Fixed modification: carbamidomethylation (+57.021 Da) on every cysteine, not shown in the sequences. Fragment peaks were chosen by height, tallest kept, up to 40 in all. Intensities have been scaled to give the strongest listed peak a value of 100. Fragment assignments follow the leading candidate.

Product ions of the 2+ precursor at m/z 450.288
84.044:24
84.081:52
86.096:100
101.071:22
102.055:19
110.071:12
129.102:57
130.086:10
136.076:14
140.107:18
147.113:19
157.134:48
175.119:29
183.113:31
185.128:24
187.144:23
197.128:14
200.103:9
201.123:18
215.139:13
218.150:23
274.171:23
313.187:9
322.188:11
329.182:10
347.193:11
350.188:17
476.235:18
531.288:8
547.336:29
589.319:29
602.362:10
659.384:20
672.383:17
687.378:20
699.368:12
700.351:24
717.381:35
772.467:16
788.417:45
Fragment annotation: none
Shortlist: no confident match
Observed mass: 898.561 Da

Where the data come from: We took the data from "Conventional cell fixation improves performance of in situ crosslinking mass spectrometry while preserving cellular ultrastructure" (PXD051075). The study covers Escherichia coli and Homo sapiens. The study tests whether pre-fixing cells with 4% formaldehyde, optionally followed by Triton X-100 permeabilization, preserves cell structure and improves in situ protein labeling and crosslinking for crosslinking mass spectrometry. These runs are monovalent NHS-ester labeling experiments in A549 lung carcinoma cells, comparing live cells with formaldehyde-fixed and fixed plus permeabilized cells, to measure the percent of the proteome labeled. Recorded for this sample: strain: A549; material: cells; treatment: 4% formaldehyde fixation; dose: 1 mM labeling reagent; time: 30 min labeling; medium: Ham's F-12K with 10% FBS. Digestion of the proteins employed trypsin. The mass spectrometer used was Orbitrap Eclipse, with HCD as the fragmentation method.